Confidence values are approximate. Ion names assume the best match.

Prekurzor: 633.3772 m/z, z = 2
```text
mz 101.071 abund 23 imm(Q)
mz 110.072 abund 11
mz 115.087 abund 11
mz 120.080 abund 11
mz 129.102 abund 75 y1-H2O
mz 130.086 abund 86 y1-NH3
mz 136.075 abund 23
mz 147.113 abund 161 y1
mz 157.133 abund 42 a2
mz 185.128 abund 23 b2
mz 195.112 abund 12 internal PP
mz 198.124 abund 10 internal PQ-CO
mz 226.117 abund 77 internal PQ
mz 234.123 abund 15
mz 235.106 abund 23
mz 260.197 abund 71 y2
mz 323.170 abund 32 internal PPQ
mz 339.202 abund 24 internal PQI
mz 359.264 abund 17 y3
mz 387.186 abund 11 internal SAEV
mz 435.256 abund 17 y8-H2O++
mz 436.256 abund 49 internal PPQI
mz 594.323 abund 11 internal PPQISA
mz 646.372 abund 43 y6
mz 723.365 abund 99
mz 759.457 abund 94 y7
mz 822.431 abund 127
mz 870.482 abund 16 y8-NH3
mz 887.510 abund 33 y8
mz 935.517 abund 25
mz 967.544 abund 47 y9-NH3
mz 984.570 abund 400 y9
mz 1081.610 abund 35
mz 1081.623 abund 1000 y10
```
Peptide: LAPPQISAEVLK (secure)
Mods: none
Theoretical neutral mass: 1264.7391 Da
Precursor mass error: +0.6 ppm
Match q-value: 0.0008
Observed mass: 1264.740 Da

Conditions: Digestion: trypsin. Mass spectrometer used: Q Exactive. The software merged each recognised isotope cluster into one peak at charge 1.